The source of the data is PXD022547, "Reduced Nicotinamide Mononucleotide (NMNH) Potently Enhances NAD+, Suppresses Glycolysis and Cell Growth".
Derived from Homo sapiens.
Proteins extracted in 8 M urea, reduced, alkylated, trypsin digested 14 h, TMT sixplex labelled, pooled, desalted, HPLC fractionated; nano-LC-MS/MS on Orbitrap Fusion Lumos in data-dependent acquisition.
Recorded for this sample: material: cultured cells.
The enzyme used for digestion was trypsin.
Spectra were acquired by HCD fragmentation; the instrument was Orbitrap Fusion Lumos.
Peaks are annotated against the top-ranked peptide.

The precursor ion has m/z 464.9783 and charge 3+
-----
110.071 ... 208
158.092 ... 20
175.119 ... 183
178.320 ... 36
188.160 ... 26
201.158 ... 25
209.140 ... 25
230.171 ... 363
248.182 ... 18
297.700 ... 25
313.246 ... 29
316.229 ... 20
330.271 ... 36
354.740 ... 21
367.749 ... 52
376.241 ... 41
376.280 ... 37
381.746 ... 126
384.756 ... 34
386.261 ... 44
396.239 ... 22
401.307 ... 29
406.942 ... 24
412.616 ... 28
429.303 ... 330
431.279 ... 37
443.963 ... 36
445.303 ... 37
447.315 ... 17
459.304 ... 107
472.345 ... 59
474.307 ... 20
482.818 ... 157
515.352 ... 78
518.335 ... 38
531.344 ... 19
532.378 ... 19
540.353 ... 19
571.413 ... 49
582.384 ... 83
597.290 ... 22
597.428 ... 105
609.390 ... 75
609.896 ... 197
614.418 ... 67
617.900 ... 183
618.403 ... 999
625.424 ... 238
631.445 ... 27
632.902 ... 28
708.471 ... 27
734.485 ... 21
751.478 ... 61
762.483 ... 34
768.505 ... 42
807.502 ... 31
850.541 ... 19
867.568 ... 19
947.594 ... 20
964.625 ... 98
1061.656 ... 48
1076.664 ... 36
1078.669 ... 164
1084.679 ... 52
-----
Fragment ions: 110.071: imm H, 158.092: y1-NH3, 175.119: y1, 230.171: tag ion, 316.229: y3^2, 330.271: a1, 376.241: y4-NH3^2, 381.746: b5^2, 384.756: y4^2, 401.307: a2, 429.303: b2, 431.279: b6^2, 459.304: parent-NH3^3, 474.307: y6-NH3^2, 482.818: y6^2, 515.352: y2-NH3, 518.335: y7^2, 532.378: y2, 597.428: a4, 614.418: y3-NH3, 625.424: b4, 631.445: y3, 734.485: a5, 751.478: y4-NH3, 762.483: b5, 768.505: y4, 850.541: y5-NH3, 867.568: y5, 947.594: y6-NH3, 964.625: y6
Proposed peptides:
  (+229.16)-KAPVHVK(+229.16)R (0.80)
  K(+229.16)APVHVK(+229.16)R (0.15)
The site of the modification is ambiguous.
Protein: Bifunctional glutamate/proline--tRNA ligase (EPRS1, P07814)
Protein positions: 142-149
Precursor neutral mass: 1391.913 Da